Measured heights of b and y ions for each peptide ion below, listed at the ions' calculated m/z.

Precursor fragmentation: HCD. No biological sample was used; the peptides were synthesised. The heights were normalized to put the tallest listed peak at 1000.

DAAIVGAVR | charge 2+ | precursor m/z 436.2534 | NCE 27
[175.119, 34] (y1+)
[187.071, 386] (b2+)
[251.161, 15] (y5++)
[258.108, 605] (b3+)
[274.187, 11] (y2+)
[307.703, 16] (y6++)
[345.224, 24] (y3+)
[371.193, 141] (b4+)
[402.246, 502] (y4+)
[470.261, 13] (b5+)
[501.314, 1000] (y5+)
[527.282, 3] (b6+)
[614.398, 391] (y6+)
[685.436, 296] (y7+)

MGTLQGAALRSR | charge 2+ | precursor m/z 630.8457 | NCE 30
[175.119, 568] (y1+)
[189.069, 188] (b2+)
[262.151, 289] (y2+)
[290.117, 1000] (b3+)
[365.720, 174] (y7++)
[403.201, 233] (b4+)
[418.252, 62] (y3+)
[429.749, 271] (y8++)
[486.291, 300] (y9++)
[531.260, 193] (b5+)
[531.336, 83] (y4+)
[536.815, 376] (y10++)
[565.325, 454] (y11++)
[602.373, 172] (y5+)
[673.410, 160] (y6+)
[730.432, 710] (y7+)
[858.490, 445] (y8+)
[971.574, 88] (y9+)
[999.540, 174] (b10+)
[1086.572, 269] (b11+)

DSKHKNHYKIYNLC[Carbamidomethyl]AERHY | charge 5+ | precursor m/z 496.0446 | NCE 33
[166.084, 45] (b3++)
[182.081, 1000] (y1+)
[203.066, 133] (b2+)
[234.614, 27] (b4++)
[238.124, 97] (y3++)
[298.661, 93] (b5++)
[316.817, 40] (y7+++)
[319.140, 166] (y2+)
[331.161, 48] (b3+)
[338.164, 160] (y5++)
[355.683, 68] (b6++)
[380.197, 168] (b9+++)
[417.891, 89] (b10+++)
[418.179, 356] (y6++)
[424.212, 171] (b7++)
[472.246, 96] (b11+++)
[474.721, 454] (y7++)
[475.241, 404] (y3+)
[489.578, 84] (y11+++)
[505.744, 128] (b8++)
[510.260, 36] (b12+++)
[531.743, 429] (y8++)
[543.933, 91] (y12+++)
[547.955, 57] (b13+++)
[569.791, 341] (b9++)
[589.619, 171] (y13+++)
[596.315, 95] (b5+)
[604.284, 298] (y4+)
[613.275, 431] (y9++)
[626.333, 102] (b10++)
[627.634, 61] (y14+++)
[669.817, 182] (y10++)
[675.321, 579] (y5+)
[707.865, 82] (b11++)
[716.018, 60] (y16+++)
[720.025, 101] (b17+++)
[733.864, 129] (y11++)
[764.886, 79] (b12++)
[821.428, 47] (b13++)
[835.352, 378] (y6+)
[948.436, 66] (y7+)
[1062.479, 50] (y8+)